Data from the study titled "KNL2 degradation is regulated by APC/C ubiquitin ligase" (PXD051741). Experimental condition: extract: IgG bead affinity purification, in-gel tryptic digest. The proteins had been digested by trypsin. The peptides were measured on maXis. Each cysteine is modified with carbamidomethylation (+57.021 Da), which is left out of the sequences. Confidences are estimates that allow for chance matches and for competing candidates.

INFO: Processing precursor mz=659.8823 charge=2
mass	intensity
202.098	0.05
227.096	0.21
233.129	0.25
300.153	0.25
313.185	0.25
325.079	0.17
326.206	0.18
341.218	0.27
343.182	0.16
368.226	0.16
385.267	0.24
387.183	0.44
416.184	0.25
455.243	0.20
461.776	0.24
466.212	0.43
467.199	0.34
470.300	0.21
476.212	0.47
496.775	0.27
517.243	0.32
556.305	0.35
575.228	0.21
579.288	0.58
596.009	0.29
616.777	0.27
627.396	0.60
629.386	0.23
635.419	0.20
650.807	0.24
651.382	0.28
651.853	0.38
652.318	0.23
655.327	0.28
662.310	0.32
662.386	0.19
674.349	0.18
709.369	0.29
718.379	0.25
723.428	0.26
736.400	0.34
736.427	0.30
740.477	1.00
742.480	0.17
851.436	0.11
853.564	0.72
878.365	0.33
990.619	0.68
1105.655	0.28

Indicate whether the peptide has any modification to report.
None.

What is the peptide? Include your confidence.
NVDHILNKPIR
Est. probability: 0.99
Next best: n/a

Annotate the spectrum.
627.396 = y5 | 740.477 = y6 | 853.564 = y7 | 990.619 = y8 | 1105.655 = y9 | 466.212 = b4 | 579.288 = b5 | 368.226 = y3-NH3 | 674.349 = b6-H2O | 651.382 = precursor-NH3++ | 341.218 = internal ILN

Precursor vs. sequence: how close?
The m/z should be 659.8831 in theory, so the error is -1.3 ppm.

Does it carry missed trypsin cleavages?
The peptide contains none.

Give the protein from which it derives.
DNA-directed RNA polymerase III subunit 2 (NRPC2, F4KD38), residues 394 to 404.